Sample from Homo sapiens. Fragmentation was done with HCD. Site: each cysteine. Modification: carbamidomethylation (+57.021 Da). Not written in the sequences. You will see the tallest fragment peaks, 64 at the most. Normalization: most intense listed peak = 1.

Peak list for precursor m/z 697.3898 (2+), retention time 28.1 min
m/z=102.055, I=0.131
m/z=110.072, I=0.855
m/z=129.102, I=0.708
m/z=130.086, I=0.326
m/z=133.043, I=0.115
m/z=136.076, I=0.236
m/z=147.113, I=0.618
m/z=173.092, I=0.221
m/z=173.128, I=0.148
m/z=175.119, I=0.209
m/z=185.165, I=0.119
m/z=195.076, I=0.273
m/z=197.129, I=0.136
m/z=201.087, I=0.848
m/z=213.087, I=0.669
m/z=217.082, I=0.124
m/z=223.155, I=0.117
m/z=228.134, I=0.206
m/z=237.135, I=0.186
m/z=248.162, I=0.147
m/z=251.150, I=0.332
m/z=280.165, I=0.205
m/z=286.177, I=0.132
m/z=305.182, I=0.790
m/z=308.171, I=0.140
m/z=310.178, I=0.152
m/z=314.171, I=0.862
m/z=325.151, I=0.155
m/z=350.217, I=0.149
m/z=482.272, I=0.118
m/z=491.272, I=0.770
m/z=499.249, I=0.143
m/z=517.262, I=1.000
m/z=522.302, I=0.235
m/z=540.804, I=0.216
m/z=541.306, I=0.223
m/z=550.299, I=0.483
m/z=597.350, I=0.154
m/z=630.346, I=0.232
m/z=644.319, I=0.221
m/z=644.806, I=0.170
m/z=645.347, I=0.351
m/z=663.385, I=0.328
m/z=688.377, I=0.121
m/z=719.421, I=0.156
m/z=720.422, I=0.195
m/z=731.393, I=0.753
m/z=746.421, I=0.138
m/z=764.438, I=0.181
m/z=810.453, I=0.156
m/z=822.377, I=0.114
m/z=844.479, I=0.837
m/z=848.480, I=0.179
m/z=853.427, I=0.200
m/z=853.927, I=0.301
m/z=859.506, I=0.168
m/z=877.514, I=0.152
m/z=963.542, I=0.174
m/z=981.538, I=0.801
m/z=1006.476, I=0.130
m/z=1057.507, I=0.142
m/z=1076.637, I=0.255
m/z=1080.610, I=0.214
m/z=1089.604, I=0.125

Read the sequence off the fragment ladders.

The precursor appears at m/z 697.3898 with charge 2+; its neutral mass is 1392.765 Da.

y series, read from the C-terminus, starting from water plus a proton (19.018):
y1 147.113: +128.095 = K
y2 248.162: +101.049 = T
y3 305.182: +57.020 = G
y5 517.262: +212.080 = a gap that could be D + P
y6 630.346: +113.084 = L/I
y7 731.393: +101.047 = T
y8 844.479: +113.086 = L/I
y9 981.538: +137.059 = H
y10 1080.610: +99.072 = V
From: last y ion; to: whole peptide (MH+); difference: 313.16 = an unread stretch

The b ladder begins at 1.007 (a proton) and is read from the N-terminus:
b2 201.087: +200.080 = a gap that could be A + E
b3 314.171: +113.084 = L/I
b5 550.299: +236.128 = a gap that could be H + V
b6 663.385: +113.086 = L/I
b8 877.514: +214.129 = a gap that could be L/I + T
b10 1089.604: +212.090 = a gap that could be D + P
Subtract the last b ion from the whole peptide (MH+, less water): 286.16 = an unread stretch

Putting the steps together: [gap 200.080]LVHLTL[gap 212.090]GTK. This is not a full sequence. Each L may be isoleucine.

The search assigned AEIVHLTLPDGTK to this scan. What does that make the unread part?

The gap of 200.080 is AE, calculated 200.080.
The gap of 212.090 is PD, calculated 212.080.
The peptide's calculated mass is 1392.761 Da.

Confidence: 99%
Peak assignments: {"147.113": "y1", "248.162": "y2", "305.182": "y3", "517.262": "y5", "630.346": "y6", "731.393": "y7", "844.479": "y8", "981.538": "y9", "491.272": "y9(2+)", "1080.610": "y10", "540.804": "y10(2+)", "597.350": "y11(2+)", "201.087": "b2", "314.171": "b3", "550.299": "b5", "663.385": "b6", "877.514": "b8", "1089.604": "b10", "129.102": "y1-H2O", "130.086": "y1-NH3", "499.249": "y5-H2O", "746.421": "b7-H2O", "859.506": "b8-H2O", "173.092": "a2", "286.177": "a3", "522.302": "a5", "688.377": "precursor-H2O(2+)", "213.087": "internal PD", "223.155": "internal HL-CO", "237.135": "internal VH", "251.150": "internal HL", "350.217": "internal IVH", "102.055": "imm(E)", "110.072": "imm(H)", "541.306": "y10(2+) M+1"}